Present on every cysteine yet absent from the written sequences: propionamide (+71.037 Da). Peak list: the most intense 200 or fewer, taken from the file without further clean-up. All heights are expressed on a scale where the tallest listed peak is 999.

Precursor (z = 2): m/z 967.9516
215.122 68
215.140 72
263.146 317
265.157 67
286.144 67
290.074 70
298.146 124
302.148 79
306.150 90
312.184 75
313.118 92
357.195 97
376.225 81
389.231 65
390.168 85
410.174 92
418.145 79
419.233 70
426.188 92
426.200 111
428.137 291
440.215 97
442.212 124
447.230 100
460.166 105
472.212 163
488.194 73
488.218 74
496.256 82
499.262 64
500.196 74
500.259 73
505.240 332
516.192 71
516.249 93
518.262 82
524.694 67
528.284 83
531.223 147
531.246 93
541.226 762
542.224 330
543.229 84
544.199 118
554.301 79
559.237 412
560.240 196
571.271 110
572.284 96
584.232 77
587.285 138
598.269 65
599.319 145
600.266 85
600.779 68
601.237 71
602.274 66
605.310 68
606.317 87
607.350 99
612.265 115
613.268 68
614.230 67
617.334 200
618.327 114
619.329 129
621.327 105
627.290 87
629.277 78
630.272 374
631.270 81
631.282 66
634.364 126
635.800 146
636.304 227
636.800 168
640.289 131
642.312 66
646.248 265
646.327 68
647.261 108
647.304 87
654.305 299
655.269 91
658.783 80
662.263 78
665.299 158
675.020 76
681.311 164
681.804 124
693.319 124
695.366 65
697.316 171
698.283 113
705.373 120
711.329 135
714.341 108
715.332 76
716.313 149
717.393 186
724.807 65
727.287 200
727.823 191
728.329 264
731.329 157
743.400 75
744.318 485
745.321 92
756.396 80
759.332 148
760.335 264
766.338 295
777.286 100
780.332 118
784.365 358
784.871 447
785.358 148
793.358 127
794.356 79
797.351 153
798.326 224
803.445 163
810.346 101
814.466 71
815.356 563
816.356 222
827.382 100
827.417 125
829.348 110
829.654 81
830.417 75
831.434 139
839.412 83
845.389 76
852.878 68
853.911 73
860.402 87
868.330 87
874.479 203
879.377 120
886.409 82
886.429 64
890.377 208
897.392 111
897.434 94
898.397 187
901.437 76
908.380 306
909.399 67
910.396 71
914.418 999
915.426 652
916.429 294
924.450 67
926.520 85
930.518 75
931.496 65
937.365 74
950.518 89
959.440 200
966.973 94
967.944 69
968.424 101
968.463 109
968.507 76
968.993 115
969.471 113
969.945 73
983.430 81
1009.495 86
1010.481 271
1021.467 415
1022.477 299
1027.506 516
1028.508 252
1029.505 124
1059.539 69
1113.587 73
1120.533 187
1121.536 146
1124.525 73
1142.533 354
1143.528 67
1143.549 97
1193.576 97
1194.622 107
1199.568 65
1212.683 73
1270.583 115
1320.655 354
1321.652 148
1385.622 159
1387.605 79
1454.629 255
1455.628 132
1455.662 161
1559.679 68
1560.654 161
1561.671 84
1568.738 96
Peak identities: 263.15 y(2) +ML, 376.23 y(3) +I, 665.30 y(5) +DC, 793.36 y(7) +GA, 908.38 y(8) +D, 1021.47 y(9) +L, 1120.53 y(10) +V, 460.17 b(5), 559.24 b(6) +V, 630.27 b(7) +A, 744.32 b(8) +N, 815.36 b(9) +A, 914.42 b(10) +V, 1027.51 b(11) +L, 1142.53 b(12) +D, 1199.57 b(13) +G, 1270.58 b(14) +A, 1385.62 b(15) +D, 1559.68 b(16) +C, 890.38 y(8)-H2O, 541.23 b(6)-H2O, 612.27 b(7)-H2O, 727.29 b(8)-NH3, 797.35 b(9)-H2O, 798.33 b(9)-NH3, 897.39 b(10)-NH3, 1009.50 b(11)-H2O, 1010.48 b(11)-NH3, 1124.53 b(12)-H2O, 602.27 a(7), 886.43 a(10), 959.44 p-NH3++, 967.94 p++, 560.24 b(6) iso1, 613.27 b(7)-H2O iso1, 631.27 b(7) iso1, 745.32 b(8) iso1, 794.36 y(7) iso1, 816.36 b(9) iso1, 915.43 b(10) iso1, 916.43 b(10) iso2, 1022.48 y(9) iso1, 1028.51 b(11) iso1, 1029.51 b(11) iso2, 1121.54 y(10) iso1, 1143.53 b(12) iso1
Best hit: AEGSDVANAVLDGADCIML, probability 99%
PTMs: only the fixed ones; Molecular formula: C79H131N21O31S2; Mass error: +6.5 ppm; Matched intensity: 38%; Cleavages seen: 13 of 18; Protein match: Pyruvate kinase PKM (PKM, P14618); Precursor neutral mass: 1933.889 Da; Peptide ends: one end was not made by the enzyme

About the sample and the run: Material from Homo sapiens was analysed. The sample: material: cerebral cortex; clinical group: Alzheimer disease; extract: sarkosyl-insoluble fraction. The protease used was trypsin. Which instrument? timsTOF Pro.